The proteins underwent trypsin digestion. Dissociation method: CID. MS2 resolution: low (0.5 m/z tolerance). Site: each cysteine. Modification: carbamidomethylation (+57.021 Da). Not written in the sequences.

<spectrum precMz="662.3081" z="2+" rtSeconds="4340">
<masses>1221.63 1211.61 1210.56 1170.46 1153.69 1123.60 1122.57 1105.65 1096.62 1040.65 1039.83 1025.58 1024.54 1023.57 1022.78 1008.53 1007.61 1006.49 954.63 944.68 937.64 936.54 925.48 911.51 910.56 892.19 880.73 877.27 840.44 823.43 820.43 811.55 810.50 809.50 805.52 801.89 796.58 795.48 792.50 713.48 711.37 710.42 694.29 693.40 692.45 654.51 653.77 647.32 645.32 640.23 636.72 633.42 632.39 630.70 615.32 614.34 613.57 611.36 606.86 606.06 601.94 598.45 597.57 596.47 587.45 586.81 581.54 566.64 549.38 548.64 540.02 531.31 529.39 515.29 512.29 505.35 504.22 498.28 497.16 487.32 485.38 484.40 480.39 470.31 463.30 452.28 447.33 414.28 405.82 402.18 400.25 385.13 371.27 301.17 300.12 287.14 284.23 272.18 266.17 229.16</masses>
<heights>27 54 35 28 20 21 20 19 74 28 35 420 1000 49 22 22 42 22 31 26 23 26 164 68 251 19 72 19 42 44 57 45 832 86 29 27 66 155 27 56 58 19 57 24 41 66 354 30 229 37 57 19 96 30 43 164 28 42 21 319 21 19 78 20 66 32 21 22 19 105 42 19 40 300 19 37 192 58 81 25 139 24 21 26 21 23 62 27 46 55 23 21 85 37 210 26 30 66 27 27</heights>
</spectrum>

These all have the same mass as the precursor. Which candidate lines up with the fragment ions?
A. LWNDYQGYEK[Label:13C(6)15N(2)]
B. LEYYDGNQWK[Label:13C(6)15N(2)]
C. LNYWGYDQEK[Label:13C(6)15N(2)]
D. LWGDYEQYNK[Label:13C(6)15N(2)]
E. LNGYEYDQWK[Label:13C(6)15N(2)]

Candidate A: LWNDYQGYEK[Label:13C(6)15N(2)]. Matched b and y ions: 17 for A, 4 for B, 6 for C, 7 for D and 5 for E.

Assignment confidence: 99%
Labelled peaks:
- 284.23: y(2)
- 447.33: y(3)
- 504.22: y(4)
- 632.39: y(5)
- 795.48: y(6)
- 910.56: y(7)
- 1024.54: y(8)
- 1210.56: y(9)
- 606.06: y(9)++
- 300.12: b(2)
- 414.28: b(3)
- 529.39: b(4)
- 692.45: b(5)
- 820.43: b(6)
- 487.32: y(4)-NH3
- 614.34: y(5)-H2O
- 1006.49: y(8)-H2O
- 512.29: b(4)-NH3
- 1023.57: b(8)-NH3
- 272.18: a(2)
- 653.77: precursor-H2O++
- 505.35: y(4) iso1
- 633.42: y(5) iso1
- 693.40: b(5) iso1
- 796.58: y(6) iso1
- 911.51: y(7) iso1
- 1025.58: y(8) iso1